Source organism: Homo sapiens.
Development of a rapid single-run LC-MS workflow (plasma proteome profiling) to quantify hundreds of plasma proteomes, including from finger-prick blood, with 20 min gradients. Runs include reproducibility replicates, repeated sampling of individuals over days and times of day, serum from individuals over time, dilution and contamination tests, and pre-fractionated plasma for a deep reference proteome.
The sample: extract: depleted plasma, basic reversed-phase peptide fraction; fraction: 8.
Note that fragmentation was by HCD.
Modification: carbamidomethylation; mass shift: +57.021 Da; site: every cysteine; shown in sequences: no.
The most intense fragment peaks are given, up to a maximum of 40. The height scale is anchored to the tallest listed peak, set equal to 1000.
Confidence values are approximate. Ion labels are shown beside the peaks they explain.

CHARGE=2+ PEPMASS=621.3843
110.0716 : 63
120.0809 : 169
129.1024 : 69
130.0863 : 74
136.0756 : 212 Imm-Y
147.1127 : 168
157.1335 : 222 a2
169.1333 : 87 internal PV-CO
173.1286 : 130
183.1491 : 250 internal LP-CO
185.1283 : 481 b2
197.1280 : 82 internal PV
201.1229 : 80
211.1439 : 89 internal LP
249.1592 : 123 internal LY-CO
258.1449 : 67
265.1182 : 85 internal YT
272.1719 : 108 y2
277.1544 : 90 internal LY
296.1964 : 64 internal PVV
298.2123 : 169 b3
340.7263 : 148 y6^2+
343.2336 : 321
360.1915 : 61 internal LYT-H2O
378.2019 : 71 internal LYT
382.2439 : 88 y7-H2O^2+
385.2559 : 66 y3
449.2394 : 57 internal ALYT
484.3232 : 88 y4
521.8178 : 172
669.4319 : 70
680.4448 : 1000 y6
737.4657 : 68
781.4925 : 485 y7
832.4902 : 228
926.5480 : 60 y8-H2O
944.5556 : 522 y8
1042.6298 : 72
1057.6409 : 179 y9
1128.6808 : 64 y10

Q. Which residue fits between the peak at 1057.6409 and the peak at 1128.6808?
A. A gap of 71.0399 fits alanine (A), residue mass 71.0371.

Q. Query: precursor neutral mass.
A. Mass (neutral) 1240.754 Da, computed as (m/z − 1.00728) × 2.

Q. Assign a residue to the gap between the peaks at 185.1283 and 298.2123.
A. The step is 113.0840; leucine or isoleucine (L/I) has residue mass 113.0841 and matches it.

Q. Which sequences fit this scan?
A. LALYTPVVLPR
Conf.: 99%

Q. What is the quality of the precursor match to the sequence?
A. The deviation from the calculated m/z of 621.3844 is -0.2 ppm.

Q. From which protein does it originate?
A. Angiotensinogen (AGT, P01019), residues 218 to 228.

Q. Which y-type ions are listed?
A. y2, y3, y4, y6, y7, y8, y9 and y10.